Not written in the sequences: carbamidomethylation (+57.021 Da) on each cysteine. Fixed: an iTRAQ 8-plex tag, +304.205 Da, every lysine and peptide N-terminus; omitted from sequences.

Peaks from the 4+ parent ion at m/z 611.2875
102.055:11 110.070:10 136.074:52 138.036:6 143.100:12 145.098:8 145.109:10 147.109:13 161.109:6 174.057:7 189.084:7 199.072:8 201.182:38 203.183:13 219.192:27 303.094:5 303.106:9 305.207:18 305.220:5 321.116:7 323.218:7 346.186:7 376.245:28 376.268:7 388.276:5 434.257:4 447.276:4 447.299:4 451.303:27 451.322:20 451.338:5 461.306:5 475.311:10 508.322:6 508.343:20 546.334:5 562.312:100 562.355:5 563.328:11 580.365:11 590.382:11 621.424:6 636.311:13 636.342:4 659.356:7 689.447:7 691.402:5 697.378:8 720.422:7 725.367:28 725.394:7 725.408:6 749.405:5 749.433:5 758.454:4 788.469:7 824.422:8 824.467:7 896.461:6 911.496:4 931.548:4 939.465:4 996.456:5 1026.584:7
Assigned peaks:
102.055,E immonium
136.074,Y immonium
376.245,b1
451.322,y1
562.312,b3
562.355,y2-H2O
563.328,y2-NH3
580.365,y2
691.402,y3-H2O
725.367,b4
824.422,y4
911.496,b6
939.465,y5
ID: AADYVSEDGSFGDDEEK 99%
Mods: only the fixed ones; Molecular formula: C90[13C]14H156N24[15N]2O41; Calculated mass: 2441.1332 Da; Mass error: -5.0 ppm; Bond coverage: 8 of 16; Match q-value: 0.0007; Measured neutral mass: 2441.121 Da

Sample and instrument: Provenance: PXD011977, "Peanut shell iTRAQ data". Sample source (organism): Arachis hypogaea. Sample details: run type: fraction series; material: shell; extract: high-pH reversed-phase peptide fraction; itraq channels: mixed treatment conditions. The proteins were cleaved with trypsin. The mass spectrometer was TripleTOF 5600.